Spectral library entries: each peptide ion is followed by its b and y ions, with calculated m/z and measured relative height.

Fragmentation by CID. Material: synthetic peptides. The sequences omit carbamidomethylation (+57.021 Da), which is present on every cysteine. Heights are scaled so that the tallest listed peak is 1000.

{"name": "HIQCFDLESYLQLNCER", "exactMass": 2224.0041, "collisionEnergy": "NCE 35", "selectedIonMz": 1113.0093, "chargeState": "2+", "peak_list": {"379.21": [40, "b3"],"464.19": [100, "y3"],"522.23": [20, "b8(2+)"],"539.24": [80, "b4"],"578.24": [450, "y4"],"647.28": [30, "b10(2+)"],"686.31": [140, "b5"],"691.32": [470, "y5"],"703.82": [20, "b11(2+)"],"767.85": [20, "b12(2+)"],"801.33": [720, "b6"],"819.38": [720, "y6"],"914.42": [300, "b7"],"923.91": [10, "y14(2+)"],"932.46": [620, "y7"],"987.94": [50, "y15(2+)"],"1025.95": [70, "b16(2+)"],"1043.46": [600, "b8"],"1044.48": [340, "y16(2+)"],"1095.53": [720, "y8"],"1130.49": [110, "b9"],"1182.56": [1000, "y9"],"1293.56": [320, "b10"],"1311.60": [540, "y10"],"1406.64": [430, "b11"],"1424.68": [870, "y11"],"1534.70": [290, "b12"],"1539.71": [410, "y12"],"1647.78": [260, "b13"],"1686.78": [200, "y13"],"1761.83": [80, "b14"],"1846.81": [270, "y14"],"1921.86": [20, "b15"],"1974.87": [420, "y15"]}}

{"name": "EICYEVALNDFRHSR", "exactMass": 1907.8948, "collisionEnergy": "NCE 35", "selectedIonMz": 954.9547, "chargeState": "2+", "peak_list": {"399.21": [109, "y3"],"403.16": [36, "b3"],"555.31": [18, "y4"],"558.29": [36, "y9(2+)"],"566.23": [36, "b4"],"607.82": [218, "y10(2+)"],"672.34": [36, "y11(2+)"],"695.27": [55, "b5"],"702.38": [1000, "y5"],"753.88": [91, "y12(2+)"],"794.34": [91, "b6"],"817.41": [73, "y6"],"824.38": [18, "b13(2+)"],"833.89": [73, "y13(2+)"],"865.38": [127, "b7"],"867.90": [36, "b14(2+)"],"890.43": [509, "y14(2+)"],"931.45": [146, "y7"],"978.46": [91, "b8"],"1044.53": [36, "y8"],"1115.57": [55, "y9"],"1207.53": [91, "b10"],"1214.64": [36, "y10"],"1510.70": [91, "b12"],"1647.76": [18, "b13"],"1734.79": [73, "b14"]}}

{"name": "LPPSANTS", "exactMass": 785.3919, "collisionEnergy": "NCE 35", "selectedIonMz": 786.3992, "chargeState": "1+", "peak_list": {"308.20": [40, "b3"],"392.18": [10, "y4"],"395.23": [30, "b4"],"466.27": [280, "b5"],"576.26": [580, "y6"],"580.31": [320, "b6"],"673.32": [1000, "y7"],"681.36": [360, "b7"]}}

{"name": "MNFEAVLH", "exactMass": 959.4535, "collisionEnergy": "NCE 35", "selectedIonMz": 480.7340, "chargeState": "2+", "peak_list": {"156.08": [70, "y1"],"246.09": [460, "b2"],"269.16": [100, "y2"],"358.19": [80, "y6(2+)"],"368.23": [170, "y3"],"393.16": [200, "b3"],"415.21": [50, "y7(2+)"],"439.27": [450, "y4"],"522.20": [70, "b4"],"568.31": [330, "y5"],"593.24": [30, "b5"],"692.31": [30, "b6"],"715.38": [1000, "y6"],"805.39": [20, "b7"],"829.42": [250, "y7"]}}

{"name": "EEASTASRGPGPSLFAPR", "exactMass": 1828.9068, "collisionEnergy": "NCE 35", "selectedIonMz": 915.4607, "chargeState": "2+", "peak_list": {"272.17": [22, "y2"],"490.28": [67, "y4"],"499.77": [44, "y10(2+)"],"603.36": [44, "y5"],"621.34": [44, "y12(2+)"],"656.86": [67, "y13(2+)"],"670.83": [22, "b14(2+)"],"707.38": [44, "y14(2+)"],"744.36": [44, "b15(2+)"],"750.90": [67, "y15(2+)"],"779.88": [44, "b16(2+)"],"786.42": [1000, "y16(2+)"],"787.45": [111, "y7"],"828.40": [22, "b17(2+)"],"832.38": [222, "b8"],"844.47": [111, "y8"],"850.94": [600, "y17(2+)"],"889.40": [111, "b9"],"941.52": [156, "y9"],"986.45": [44, "b10"],"998.54": [533, "y10"],"1043.48": [44, "b11"],"1227.56": [22, "b13"],"1340.64": [44, "b14"],"1487.71": [89, "b15"],"1558.75": [133, "b16"],"1655.80": [67, "b17"]}}

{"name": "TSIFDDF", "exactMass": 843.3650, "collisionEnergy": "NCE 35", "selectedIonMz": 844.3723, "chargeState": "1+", "peak_list": {"281.11": [80, "y2"],"302.17": [70, "b3"],"396.14": [30, "y3"],"449.24": [220, "b4"],"543.21": [600, "y4"],"564.27": [520, "b5"],"656.29": [460, "y5"],"679.29": [1000, "b6"],"743.32": [20, "y6"]}}